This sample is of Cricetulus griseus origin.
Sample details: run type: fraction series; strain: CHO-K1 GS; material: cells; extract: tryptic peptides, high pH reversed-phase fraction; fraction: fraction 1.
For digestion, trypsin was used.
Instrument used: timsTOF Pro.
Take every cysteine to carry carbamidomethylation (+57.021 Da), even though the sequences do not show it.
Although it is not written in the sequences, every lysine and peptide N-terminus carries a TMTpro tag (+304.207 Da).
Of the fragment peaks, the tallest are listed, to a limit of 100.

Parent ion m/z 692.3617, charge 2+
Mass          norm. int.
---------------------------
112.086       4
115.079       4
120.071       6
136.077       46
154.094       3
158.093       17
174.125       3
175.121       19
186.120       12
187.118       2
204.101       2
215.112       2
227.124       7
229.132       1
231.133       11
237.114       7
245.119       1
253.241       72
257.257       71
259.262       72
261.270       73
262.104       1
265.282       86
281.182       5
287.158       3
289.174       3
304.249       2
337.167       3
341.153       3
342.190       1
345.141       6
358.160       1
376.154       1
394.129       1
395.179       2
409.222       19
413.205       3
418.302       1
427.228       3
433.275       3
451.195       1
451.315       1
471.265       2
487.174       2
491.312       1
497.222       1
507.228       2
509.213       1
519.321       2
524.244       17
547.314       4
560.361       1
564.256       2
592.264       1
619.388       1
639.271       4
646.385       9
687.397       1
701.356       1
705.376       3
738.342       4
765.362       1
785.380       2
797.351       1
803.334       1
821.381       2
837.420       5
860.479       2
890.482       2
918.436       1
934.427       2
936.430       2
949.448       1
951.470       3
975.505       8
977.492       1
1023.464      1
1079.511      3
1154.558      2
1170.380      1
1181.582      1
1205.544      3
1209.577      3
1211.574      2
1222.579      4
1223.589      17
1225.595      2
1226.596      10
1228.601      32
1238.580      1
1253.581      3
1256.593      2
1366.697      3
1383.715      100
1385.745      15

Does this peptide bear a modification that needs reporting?
Nope.

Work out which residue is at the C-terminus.
Arginine (R)

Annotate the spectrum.
175.121 [y1 +R] | 409.222 [y3 +YA] | 524.244 [y4 +D] | 639.271 [y5 +D] | 738.342 [y6 +V] | 837.420 [y7 +V] | 951.470 [y8 +N] | 433.275 [b1 +Q] | 547.314 [b2 +N] | 646.385 [b3 +V] | 860.479 [b5 +VD] | 975.505 [b6 +D] | 158.093 [y1-NH3] | 229.132 [y2-NH3] | 507.228 [y4-NH3] | 934.427 [y8-NH3] | 519.321 [a2] | 1383.715 [parent] | 112.086 [imm(R-NH3)] | 136.077 [imm(Y)]

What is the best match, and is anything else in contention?
QNVVDDYAR [0.99]

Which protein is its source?
Alpha-mannosidase (H671_3g9977, A0A061IEI3), residues 456 to 464 (other genes whose proteins hold it: 1).

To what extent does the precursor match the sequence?
-1.9 ppm, based on a calculated m/z of 692.3630.

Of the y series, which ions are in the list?
y1, y3, y4, y5, y6, y7 and y8.